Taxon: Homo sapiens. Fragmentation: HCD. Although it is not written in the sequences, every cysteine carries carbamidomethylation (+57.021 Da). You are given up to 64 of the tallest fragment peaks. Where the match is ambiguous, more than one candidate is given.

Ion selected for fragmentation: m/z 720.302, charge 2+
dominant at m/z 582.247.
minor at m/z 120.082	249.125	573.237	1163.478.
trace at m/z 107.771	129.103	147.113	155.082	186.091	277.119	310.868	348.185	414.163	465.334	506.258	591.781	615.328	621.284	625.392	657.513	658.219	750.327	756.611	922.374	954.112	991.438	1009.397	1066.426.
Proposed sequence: FEPGSGDEN[Deamidated]GTSNK (very high, 99%)
Modifications: deamidation on N9
Chemical formula: C58H86N16O27
Calculated mass: 1438.5848 Da
Protein's organism: Homo sapiens
Precursor neutral mass: 1438.589 Da
Order taken from the database: F1-E2, G6-D7, G10-T11, S12-N13
Annotated peaks: {"147.113": "y1", "348.185": "y3", "506.258": "y5", "621.284": "y6", "750.327": "y7", "922.374": "y9", "1009.397": "y10", "1066.426": "y11", "1163.478": "y12", "582.247": "y12^2+", "277.119": "b2", "129.103": "y1-H2O", "573.237": "y12-H2O^2+", "249.125": "a2", "155.082": "int(PG)", "414.163": "int(PGSGD)", "120.082": "immonium F"}